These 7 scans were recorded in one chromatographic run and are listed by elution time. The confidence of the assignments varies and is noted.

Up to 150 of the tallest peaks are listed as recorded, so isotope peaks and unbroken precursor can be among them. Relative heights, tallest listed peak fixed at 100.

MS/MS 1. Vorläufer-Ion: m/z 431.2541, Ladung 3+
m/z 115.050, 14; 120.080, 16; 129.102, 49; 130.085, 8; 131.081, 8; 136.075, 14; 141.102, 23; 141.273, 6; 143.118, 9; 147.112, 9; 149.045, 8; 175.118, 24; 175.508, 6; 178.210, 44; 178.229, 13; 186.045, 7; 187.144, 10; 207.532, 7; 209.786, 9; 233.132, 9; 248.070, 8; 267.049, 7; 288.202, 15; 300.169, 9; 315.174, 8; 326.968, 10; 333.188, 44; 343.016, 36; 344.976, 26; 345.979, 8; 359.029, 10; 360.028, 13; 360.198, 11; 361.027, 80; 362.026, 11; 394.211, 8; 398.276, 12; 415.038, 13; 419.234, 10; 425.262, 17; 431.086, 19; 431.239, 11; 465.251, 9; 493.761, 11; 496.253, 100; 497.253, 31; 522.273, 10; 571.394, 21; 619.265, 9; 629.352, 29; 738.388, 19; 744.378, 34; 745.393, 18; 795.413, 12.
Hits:
- KVGIVGK(gg)YGTR (prob. 99%)
Formula: C57H98N18O16; Monoisotopic mass: 1290.7408 Da; Error: -0.3 ppm; Protein match: Large ribosomal subunit protein eL43 (RPL37A, P61513); Precursor neutral mass: 1290.740 Da
Assigned peaks: 175.118 y1 +R | 333.188 y3 +GT | 496.253 y4 +Y | 738.388 y5 +K(gg) | 795.413 y6 +G | 398.276 b4 | 315.174 y3-18 | 136.075 Imm-Y | 497.253 y4 M+1

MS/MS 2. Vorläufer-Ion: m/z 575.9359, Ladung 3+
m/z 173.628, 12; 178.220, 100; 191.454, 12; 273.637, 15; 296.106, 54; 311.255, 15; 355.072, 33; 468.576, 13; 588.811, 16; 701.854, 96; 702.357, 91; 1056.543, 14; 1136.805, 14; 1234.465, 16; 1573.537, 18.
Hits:
- C(cam)YPEIK(gg)EKEEMR (prob. 35%)
- C(cam)YPEIKEK(gg)EEMR (prob. 20%)
These differ only in where the modification sits.
Precursor neutral mass: 1724.786 Da
Assigned peaks (top candidate): 588.811 y8(2+) | 701.854 y10(2+) +PE | 296.106 a2 | 702.357 y10(2+) M+1

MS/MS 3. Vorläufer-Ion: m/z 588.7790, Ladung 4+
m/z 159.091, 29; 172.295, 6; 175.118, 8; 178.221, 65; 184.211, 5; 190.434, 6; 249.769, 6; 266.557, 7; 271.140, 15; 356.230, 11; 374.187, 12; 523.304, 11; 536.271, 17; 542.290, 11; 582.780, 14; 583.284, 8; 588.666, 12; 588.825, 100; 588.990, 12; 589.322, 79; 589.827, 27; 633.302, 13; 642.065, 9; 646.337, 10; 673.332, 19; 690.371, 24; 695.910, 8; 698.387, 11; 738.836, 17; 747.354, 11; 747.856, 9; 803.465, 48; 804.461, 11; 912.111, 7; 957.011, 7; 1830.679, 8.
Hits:
- K(gg)LGEMWNNTAADDKQPYEK (prob. 90%)
Formula: C101H154N28O35S; Monoisotopic mass: 2351.0852 Da; Error: +0.7 ppm; Protein match: High mobility group protein B1 (HMGB1, P09429); Precursor neutral mass: 2351.087 Da
Assigned peaks: 536.271 y4 | 582.780 y10(2+) | 633.302 y11(2+) +T | 747.354 y13(2+) +NN | 356.230 b2 +K(gg)L | 542.290 b4 +GE | 673.332 b5 +M | 738.836 y13-17(2+) | 159.091 Imm-W | 583.284 y10(2+) M+1 | 747.856 y13(2+) M+1

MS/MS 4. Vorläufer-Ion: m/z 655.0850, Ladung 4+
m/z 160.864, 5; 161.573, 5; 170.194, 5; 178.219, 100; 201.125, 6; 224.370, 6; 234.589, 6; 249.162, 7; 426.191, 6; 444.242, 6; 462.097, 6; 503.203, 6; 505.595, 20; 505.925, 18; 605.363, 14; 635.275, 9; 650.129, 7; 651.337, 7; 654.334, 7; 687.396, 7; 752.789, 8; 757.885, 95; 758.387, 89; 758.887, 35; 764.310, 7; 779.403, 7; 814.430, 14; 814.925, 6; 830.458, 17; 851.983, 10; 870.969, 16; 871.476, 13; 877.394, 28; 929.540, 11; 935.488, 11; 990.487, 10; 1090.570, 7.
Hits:
- IYGADDIELLPEAQHK(gg)AEVYTK (prob. 45%)
- IYGADDIELLPEAQHKAEVYTK(gg) (prob. 15%)
These differ only in where the modification sits.
Precursor neutral mass: 2616.311 Da
Assigned peaks (top candidate): 757.885 y12(2+) | 505.595 y12(3+) | 814.430 y13(2+) +L | 870.969 y14(2+) +L | 935.488 y15(2+) +E | 635.275 b6 | 877.394 b8 +IE | 990.487 b9 +L | 249.162 a2 | 505.925 y12(3+) M+1 | 758.387 y12(2+) M+1 | 758.887 y12(2+) M+2 | 814.925 y13(2+) M+1 | 871.476 y14(2+) M+1

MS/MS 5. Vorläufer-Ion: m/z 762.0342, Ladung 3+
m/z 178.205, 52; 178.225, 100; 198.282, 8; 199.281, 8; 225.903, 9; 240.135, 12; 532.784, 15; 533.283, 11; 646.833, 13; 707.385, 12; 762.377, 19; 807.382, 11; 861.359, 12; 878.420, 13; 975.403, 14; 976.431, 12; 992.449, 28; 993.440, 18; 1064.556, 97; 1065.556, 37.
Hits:
- NPGFYVEANPMPTFK(gg)C(cam)AVK (prob. 45%)
- NPGFYVEANPMPTFKC(cam)AVK(gg) (prob. 15%)
These differ only in where the modification sits.
Precursor neutral mass: 2283.081 Da
Assigned peaks (top candidate): 1064.556 y8 | 532.784 y8(2+) | 646.833 y10(2+) +PM | 807.382 b7 | 878.420 b8 +A | 992.449 b9 +N | 975.403 b9-17 | 533.283 y8(2+) M+1 | 1065.556 y8 M+1

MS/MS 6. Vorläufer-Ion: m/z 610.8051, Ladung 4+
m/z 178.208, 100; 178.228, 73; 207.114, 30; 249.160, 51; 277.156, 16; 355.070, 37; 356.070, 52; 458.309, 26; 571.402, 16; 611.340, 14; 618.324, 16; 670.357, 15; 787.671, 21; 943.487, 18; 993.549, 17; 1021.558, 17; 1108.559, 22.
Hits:
- YIYDSAFHPDTGEK(gg)MILIGR (prob. 60%)
Precursor neutral mass: 2439.191 Da
Assigned peaks: 458.309 y4 | 571.402 y5 +I | 943.487 y16(2+) | 277.156 b2 +YI | 249.160 a2

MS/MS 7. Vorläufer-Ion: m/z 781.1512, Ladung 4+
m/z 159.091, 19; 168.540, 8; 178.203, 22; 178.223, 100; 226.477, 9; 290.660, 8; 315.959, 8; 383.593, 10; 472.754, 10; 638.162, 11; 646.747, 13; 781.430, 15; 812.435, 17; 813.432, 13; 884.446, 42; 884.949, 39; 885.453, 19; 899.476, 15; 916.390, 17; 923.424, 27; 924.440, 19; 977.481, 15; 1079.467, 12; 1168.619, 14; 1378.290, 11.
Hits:
- VELSEQQLQLWPSDVDK(gg)LSPTDNLPR (prob. 60%)
Precursor neutral mass: 3120.576 Da
Assigned peaks: 812.435 y7 | 884.446 y15(2+) | 977.481 y16(2+) +W | 1168.619 b10 | 159.091 Imm-W | 813.432 y7 M+1 | 884.949 y15(2+) M+1 | 885.453 y15(2+) M+2

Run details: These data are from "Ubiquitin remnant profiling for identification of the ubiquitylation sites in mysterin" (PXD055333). Sample origin: Homo sapiens. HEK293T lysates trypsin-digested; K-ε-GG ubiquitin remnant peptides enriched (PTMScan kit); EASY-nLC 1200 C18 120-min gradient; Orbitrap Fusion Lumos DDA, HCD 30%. Experimental condition: strain: HEK293T; material: cells; extract: K-ε-GG ubiquitin remnant peptide enrichment. Digestion enzyme: trypsin. Precursors were fragmented using HCD; instrument: Orbitrap Fusion Lumos.